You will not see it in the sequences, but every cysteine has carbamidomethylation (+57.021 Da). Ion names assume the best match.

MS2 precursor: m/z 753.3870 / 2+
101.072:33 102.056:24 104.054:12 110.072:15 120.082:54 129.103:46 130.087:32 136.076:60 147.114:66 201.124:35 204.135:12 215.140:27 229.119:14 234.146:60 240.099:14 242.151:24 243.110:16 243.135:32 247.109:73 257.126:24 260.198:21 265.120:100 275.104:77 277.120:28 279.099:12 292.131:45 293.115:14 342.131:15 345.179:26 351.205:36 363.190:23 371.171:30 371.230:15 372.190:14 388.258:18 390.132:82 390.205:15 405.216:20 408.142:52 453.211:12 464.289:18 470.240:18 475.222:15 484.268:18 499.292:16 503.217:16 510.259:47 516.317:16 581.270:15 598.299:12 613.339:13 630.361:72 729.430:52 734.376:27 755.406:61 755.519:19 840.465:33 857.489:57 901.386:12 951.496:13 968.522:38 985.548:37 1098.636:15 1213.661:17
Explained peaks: {"147.114": "y1 +K", "260.198": "y2 +I", "388.258": "y3 +Q", "516.317": "y4 +Q", "630.361": "y5 +N", "729.430": "y6 +V", "857.489": "y7 +Q", "985.548": "y8 +Q", "1098.636": "y9 +L", "1213.661": "y10 +D", "293.115": "b2 +EY", "408.142": "b3 +D", "129.103": "y1-H2O", "130.087": "y1-NH3", "371.230": "y3-NH3", "499.292": "y4-NH3", "613.339": "y5-NH3", "840.465": "y7-NH3", "968.522": "y8-NH3", "275.104": "b2-H2O", "390.132": "b3-H2O", "503.217": "b4-H2O", "102.056": "a1", "265.120": "a2", "201.124": "DL-CO internal", "229.119": "DL internal", "242.151": "LQ internal", "243.110": "NQ internal", "257.126": "QQ internal", "279.099": "YD internal", "371.171": "NQQ internal", "470.240": "QQVN internal", "101.072": "imm Q", "136.076": "imm Y"}
ID: EYDLQQVNQQIK
Chance of being right: 99%
Formula: C65H104N18O23
Precursor error: +4.8 ppm
Share of listed intensity explained: 60%
Bond coverage: 10 of 11
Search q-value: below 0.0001
Source protein: Pho88p (PHO88, A0A1D8PTX9)
Precursor neutral mass: 1504.759 Da
Stretches of unproven order: E1-Y2

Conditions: Material from Candida albicans was analysed. Sample conditions: material: isolated mitochondria; extract: FASP trypsin digest. Proteins were digested with trypsin. The fragmentation method was HCD, and the measurements were made on LTQ Orbitrap Elite.